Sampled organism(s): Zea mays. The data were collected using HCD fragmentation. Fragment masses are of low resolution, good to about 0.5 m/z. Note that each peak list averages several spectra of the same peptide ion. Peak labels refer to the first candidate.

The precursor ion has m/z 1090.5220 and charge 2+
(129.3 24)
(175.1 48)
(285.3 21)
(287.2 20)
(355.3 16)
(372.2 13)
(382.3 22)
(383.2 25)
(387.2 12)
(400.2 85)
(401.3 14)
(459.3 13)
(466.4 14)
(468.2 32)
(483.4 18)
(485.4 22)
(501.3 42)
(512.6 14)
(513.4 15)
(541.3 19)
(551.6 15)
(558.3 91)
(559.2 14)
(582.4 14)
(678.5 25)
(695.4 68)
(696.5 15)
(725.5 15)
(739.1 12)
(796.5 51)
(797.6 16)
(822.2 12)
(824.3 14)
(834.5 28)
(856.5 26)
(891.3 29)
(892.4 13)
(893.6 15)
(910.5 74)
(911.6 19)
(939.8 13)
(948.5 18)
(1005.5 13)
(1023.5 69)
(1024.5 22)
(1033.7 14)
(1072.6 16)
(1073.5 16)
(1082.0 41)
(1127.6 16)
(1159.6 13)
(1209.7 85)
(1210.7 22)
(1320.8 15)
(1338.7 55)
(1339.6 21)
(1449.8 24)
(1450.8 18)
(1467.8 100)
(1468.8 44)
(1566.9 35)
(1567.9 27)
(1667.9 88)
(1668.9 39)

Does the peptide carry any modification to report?
No, there is none to report.

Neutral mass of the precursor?
2179.029 Da [(m/z − 1.00728) × 2].

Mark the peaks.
{"175.1": "y1", "501.3": "y4", "558.3": "y5", "695.4": "y6", "796.5": "y7", "910.5": "y8", "1023.5": "y9", "512.6": "y9^2", "1209.7": "y10", "1338.7": "y11", "1467.8": "y12", "1566.9": "y13", "1667.9": "y14", "834.5": "y14^2", "891.3": "y15^2", "948.5": "y16^2", "285.3": "b3", "400.2": "b4", "513.4": "b5", "387.2": "y3-NH3", "483.4": "y4-H2O", "541.3": "y5-NH3", "678.5": "y6-NH3", "1449.8": "y12-H2O", "725.5": "y12-H2O^2", "382.3": "b4-H2O", "383.2": "b4-NH3", "372.2": "a4", "485.4": "a5", "1005.5": "y9-H2O or y17^2", "1082.0": "precursor-H2O^2", "401.3": "b4 isotope", "559.2": "y5 isotope", "797.6": "y7 isotope", "911.6": "y8 isotope", "1024.5": "y9 isotope", "1210.7": "y10 isotope", "1339.6": "y11 isotope", "1450.8": "y12-H2O isotope", "1468.8": "y12 isotope", "1567.9": "y13 isotope", "1668.9": "y14 isotope"}

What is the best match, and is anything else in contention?
  LGNDITVEEWLNTHGPNDR [99%]

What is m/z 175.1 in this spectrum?
That's y1 at m/z 175.1, in other words the last residue (R), charge 1+.

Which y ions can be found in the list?
y1, y4, y5, y6, y7, y8, y9, y10, y11, y12, y13, y14, y15 and y16.